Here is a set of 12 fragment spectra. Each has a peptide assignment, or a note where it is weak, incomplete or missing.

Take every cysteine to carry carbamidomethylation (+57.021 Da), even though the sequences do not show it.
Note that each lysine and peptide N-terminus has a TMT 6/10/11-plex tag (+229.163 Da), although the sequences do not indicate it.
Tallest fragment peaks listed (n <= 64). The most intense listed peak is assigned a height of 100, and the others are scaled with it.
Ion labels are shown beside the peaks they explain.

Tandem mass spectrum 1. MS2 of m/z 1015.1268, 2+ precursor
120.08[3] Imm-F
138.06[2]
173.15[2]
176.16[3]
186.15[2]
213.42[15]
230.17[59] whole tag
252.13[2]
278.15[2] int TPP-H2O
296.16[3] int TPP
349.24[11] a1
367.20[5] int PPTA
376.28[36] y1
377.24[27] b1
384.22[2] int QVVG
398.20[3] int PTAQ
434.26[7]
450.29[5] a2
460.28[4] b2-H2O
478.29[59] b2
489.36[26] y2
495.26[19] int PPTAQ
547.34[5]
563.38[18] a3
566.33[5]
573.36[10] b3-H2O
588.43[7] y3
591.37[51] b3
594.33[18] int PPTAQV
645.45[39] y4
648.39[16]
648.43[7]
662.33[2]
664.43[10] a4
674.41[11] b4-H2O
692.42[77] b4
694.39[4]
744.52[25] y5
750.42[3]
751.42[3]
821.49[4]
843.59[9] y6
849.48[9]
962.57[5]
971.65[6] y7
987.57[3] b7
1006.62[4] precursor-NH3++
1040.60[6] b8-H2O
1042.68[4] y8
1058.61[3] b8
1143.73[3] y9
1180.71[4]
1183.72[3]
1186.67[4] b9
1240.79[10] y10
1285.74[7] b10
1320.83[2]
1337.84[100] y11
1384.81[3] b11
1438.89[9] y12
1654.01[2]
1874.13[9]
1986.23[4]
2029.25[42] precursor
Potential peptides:
#1 FTITPPTAQVVGVLK - 0.99
Modifications: only the fixed ones
Elemental formula: C90[13C]8H163N19[15N]2O24
Intensity explained: 86%
Residues the ladder does not order: none

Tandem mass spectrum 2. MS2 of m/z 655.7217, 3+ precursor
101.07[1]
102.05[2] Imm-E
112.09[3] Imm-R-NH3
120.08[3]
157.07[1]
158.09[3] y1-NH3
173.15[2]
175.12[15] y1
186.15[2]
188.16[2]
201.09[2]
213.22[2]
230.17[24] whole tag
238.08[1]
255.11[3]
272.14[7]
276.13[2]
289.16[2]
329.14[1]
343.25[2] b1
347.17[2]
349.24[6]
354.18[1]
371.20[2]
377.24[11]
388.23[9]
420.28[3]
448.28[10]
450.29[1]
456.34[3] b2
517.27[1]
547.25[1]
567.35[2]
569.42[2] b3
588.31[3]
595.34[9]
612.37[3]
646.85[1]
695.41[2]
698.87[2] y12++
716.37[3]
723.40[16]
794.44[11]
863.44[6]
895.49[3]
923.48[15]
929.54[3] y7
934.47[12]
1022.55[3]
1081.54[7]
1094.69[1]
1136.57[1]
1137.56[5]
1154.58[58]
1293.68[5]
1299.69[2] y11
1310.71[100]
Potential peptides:
#1 LLLPPGTDGGKEGPR - 0.90
Modifications: only the fixed ones
Elemental formula: C82[13C]8H151N21[15N]2O25
Intensity explained: 15%
Residues the ladder does not order: P5-D8, G9-P14

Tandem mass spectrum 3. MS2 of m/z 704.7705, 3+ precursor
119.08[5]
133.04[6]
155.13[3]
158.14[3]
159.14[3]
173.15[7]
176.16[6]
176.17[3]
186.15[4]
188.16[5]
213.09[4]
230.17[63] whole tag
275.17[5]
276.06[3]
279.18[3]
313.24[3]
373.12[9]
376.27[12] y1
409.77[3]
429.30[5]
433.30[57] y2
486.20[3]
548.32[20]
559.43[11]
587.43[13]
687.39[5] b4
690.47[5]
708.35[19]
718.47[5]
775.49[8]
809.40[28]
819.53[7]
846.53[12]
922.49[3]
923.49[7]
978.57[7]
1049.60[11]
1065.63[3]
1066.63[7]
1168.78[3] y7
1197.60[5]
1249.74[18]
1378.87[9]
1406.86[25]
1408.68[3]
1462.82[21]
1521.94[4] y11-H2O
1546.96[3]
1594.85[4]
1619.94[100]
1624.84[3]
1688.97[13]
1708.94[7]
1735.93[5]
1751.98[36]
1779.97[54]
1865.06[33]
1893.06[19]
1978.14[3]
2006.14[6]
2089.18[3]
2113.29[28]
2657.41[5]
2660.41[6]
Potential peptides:
#1 ETLNISGPPLKAGK - 0.90
Modifications: only the fixed ones
Elemental formula: C87[13C]12H169N20[15N]3O26
Intensity explained: 18%
Residues the ladder does not order: E1-N4, I5-G7, P8-A12

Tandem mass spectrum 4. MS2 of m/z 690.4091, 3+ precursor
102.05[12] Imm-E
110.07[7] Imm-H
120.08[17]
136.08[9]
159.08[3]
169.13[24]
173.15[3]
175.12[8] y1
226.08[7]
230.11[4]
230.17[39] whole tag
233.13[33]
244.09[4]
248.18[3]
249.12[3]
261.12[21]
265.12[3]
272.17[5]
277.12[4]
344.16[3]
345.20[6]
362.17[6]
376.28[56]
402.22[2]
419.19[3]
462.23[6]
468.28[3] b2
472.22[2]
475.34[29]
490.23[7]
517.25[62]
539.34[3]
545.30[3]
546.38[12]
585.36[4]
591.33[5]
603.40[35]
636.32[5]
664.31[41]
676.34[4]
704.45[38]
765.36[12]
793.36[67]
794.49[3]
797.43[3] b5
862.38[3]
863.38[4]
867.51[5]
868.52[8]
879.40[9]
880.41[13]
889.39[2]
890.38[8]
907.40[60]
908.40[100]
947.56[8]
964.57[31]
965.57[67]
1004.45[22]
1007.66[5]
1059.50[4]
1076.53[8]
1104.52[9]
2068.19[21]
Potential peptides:
#1 THIDTVINALKTER - 0.55
#2 other - 0.45

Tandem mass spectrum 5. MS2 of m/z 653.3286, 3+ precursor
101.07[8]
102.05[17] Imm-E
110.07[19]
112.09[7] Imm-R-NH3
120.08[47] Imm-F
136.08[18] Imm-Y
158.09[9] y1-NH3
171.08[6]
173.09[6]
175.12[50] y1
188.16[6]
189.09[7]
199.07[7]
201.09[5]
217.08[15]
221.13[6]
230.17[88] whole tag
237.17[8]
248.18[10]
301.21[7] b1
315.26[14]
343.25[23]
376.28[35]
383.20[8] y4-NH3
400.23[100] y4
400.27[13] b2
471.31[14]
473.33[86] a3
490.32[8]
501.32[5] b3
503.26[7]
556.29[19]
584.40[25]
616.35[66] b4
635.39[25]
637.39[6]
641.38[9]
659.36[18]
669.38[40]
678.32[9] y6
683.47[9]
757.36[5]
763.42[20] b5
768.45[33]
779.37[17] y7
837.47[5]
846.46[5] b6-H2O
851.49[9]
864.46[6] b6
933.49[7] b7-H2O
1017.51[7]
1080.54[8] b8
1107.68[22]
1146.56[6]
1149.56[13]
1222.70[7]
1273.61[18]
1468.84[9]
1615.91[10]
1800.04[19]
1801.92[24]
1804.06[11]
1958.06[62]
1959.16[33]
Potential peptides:
#1 AVTDFTSEVTYDPAGR - 0.99
Modifications: only the fixed ones
Elemental formula: C83[13C]4H133N20[15N]O30
Intensity explained: 48%
Residues the ladder does not order: S7-E8, Y11-D12, P13-G15

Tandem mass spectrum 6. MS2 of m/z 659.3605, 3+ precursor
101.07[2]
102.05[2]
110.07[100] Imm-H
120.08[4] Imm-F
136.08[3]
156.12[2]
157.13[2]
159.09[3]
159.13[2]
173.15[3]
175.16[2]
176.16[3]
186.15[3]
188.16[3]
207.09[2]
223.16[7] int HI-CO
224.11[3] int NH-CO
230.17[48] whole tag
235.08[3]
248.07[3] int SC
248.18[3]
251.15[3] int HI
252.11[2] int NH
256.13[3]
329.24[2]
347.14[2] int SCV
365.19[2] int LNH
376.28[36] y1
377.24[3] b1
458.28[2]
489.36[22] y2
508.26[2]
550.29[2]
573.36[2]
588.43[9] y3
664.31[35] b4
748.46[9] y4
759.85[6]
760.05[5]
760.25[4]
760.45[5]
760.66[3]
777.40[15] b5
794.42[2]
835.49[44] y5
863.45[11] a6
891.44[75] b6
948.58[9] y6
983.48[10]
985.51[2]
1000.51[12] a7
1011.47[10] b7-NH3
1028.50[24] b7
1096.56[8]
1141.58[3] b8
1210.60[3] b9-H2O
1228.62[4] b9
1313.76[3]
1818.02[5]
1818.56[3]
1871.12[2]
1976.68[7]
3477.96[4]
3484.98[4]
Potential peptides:
#1 FGDDLNHISCVIK - 0.99
Modifications: only the fixed ones
Elemental formula: C82[13C]8H144N20[15N]2O25S
Intensity explained: 80%
Residues the ladder does not order: G2-D4

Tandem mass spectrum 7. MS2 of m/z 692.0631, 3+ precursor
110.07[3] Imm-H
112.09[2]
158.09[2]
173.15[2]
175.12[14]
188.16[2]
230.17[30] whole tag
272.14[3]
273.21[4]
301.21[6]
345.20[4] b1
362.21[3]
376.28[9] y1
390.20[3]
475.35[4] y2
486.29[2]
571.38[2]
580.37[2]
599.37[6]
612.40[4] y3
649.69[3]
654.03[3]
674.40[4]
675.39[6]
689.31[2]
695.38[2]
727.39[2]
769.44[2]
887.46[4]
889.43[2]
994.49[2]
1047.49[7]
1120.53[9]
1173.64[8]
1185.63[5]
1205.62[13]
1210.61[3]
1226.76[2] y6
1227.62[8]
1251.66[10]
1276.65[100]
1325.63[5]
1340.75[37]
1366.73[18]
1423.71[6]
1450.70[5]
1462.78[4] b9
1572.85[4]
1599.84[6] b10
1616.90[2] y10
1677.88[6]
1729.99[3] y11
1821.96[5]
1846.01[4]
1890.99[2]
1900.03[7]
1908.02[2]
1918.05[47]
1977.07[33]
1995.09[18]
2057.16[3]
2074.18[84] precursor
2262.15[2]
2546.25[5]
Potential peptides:
#1 DLSSSEKQEHVK - 0.90
Modifications: only the fixed ones
Elemental formula: C81[13C]12H155N20[15N]3O29
Intensity explained: 25%
Residues the ladder does not order: S3-E6, K7-E9

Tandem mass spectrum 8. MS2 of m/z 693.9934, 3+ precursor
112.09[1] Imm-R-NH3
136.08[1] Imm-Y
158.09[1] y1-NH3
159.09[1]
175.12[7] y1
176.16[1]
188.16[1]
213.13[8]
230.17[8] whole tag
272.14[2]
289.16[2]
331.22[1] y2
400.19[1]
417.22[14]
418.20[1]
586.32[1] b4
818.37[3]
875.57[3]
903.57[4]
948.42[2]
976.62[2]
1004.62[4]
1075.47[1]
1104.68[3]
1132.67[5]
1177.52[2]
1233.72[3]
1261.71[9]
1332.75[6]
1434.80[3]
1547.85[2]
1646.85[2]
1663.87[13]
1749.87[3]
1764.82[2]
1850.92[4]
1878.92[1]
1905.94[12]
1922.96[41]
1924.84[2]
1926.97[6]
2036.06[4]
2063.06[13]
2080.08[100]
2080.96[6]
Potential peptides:
#1 NQGGYGGSSSSSSYGSGRR - 0.60
#2 other - 0.40

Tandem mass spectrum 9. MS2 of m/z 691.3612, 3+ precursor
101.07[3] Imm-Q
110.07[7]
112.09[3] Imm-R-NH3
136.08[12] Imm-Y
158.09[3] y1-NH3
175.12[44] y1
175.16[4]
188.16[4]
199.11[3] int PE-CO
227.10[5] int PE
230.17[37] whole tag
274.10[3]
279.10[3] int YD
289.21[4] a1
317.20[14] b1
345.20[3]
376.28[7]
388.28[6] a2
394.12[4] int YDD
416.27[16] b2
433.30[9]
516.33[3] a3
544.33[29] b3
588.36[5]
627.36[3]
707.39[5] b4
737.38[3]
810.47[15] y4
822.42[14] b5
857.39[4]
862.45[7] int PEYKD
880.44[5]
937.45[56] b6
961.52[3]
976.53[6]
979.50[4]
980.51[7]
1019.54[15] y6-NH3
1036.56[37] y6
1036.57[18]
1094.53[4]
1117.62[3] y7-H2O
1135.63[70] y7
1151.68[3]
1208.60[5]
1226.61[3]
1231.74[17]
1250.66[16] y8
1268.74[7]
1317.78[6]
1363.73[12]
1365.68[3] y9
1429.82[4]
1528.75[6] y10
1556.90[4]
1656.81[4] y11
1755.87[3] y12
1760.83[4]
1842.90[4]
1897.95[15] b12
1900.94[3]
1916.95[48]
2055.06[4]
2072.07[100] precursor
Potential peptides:
#1 SVQYDDVPEYKDR - 0.99
Modifications: only the fixed ones
Elemental formula: C86[13C]8H144N20[15N]2O30
Intensity explained: 72%
Residues the ladder does not order: P8-E9, Y10-D12

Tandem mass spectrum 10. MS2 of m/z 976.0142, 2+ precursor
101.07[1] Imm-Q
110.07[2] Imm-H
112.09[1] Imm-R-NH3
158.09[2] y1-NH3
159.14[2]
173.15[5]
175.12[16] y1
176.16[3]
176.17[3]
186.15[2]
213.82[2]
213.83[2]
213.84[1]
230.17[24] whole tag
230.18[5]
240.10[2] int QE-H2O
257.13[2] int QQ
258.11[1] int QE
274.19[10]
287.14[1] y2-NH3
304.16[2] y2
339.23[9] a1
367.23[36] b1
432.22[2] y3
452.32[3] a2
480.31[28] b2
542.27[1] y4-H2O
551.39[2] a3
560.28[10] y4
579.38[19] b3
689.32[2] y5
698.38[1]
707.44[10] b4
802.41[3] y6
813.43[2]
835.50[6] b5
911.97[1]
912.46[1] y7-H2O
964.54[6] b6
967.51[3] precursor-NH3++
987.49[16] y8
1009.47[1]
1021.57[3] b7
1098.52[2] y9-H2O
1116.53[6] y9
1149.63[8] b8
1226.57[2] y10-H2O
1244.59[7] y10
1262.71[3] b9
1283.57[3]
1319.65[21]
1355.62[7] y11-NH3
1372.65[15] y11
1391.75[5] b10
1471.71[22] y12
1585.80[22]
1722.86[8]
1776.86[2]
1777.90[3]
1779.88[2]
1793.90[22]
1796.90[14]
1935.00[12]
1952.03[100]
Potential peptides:
#1 HLVQQEGQLEQQER - 0.99
Modifications: only the fixed ones
Elemental formula: C79[13C]4H136N25[15N]O28
Intensity explained: 54%
Residues the ladder does not order: none

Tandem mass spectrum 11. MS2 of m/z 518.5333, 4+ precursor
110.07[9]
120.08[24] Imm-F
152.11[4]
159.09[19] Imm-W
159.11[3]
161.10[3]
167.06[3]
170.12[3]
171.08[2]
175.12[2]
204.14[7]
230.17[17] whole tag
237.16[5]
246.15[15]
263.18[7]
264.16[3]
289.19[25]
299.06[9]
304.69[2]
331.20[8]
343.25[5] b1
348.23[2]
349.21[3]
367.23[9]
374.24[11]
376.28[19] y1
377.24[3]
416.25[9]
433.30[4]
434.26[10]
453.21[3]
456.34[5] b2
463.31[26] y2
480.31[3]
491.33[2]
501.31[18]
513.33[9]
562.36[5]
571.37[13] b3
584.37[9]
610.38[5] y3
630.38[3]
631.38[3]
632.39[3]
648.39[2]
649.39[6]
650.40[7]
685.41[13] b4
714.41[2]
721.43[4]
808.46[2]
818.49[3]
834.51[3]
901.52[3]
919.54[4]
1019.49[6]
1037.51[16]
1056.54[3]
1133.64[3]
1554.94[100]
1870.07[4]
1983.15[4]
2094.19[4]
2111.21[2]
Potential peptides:
#1 LLDNWDSVTSTFSK - 0.99
Modifications: only the fixed ones
Elemental formula: C88[13C]8H149N19[15N]2O29
Intensity explained: 27%
Residues the ladder does not order: W5-T11

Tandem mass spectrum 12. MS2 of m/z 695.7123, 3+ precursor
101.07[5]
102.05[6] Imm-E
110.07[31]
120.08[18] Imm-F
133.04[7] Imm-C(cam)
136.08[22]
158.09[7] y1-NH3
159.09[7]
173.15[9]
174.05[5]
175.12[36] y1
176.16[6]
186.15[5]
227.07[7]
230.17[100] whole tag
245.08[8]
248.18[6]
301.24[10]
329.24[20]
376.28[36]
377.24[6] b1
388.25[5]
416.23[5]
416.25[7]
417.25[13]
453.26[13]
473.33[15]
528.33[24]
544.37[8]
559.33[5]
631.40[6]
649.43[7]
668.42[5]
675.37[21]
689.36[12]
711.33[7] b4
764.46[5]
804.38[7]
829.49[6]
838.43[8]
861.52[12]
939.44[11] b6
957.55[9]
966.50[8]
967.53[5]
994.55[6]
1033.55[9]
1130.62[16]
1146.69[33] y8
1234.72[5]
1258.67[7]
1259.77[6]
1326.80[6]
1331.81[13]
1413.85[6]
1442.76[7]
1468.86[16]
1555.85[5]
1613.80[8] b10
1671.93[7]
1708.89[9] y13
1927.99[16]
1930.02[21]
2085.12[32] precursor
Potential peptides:
#1 FSSCIDMGKELLAR - 0.90
Modifications: only the fixed ones
Elemental formula: C85[13C]8H155N21[15N]2O26S2
Intensity explained: 35%
Residues the ladder does not order: S2-C4, I5-D6, M7-E10, L11-A13

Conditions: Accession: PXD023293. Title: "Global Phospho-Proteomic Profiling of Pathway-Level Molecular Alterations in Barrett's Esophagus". Origin (species): Homo sapiens. enzyme=trypsin. Mass spectrometer: Q Exactive HF-X. Fragment m/z values are singly charged equivalents where a charge could be assigned, and as recorded otherwise.